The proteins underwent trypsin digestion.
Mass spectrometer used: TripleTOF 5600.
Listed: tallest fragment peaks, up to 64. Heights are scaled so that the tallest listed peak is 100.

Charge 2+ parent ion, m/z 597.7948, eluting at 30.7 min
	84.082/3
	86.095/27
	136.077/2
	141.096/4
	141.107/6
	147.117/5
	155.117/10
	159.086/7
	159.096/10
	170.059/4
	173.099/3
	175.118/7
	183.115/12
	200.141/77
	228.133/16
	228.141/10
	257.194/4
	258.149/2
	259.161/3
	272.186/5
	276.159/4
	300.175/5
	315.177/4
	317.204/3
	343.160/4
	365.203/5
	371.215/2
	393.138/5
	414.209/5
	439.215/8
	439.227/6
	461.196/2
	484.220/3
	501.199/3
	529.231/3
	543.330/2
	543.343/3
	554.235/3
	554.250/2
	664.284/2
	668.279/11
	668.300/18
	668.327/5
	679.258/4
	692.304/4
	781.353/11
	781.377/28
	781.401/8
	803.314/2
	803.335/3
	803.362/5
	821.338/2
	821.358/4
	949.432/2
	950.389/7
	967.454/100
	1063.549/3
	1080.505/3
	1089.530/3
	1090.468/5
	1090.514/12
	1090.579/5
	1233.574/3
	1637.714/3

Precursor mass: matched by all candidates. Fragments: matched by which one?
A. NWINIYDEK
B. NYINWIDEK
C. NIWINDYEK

Option C: NIWINDYEK. b and y ions matched to peaks: 4 for A, 1 for B and 9 for C.

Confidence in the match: very strong
Fragment matches: 967.45: y7, 200.14: a2, 781.38: y6, 86.10: imm. L/I, 228.13: b2, 668.28: y5, 439.22: y3, 414.21: b3, 393.14: int NDY, 276.16: y2, 343.16: int IND, 484.22: y7^2, 136.08: imm. Y, 258.15: y2-H2O, 949.43: y7-H2O, 554.25: y4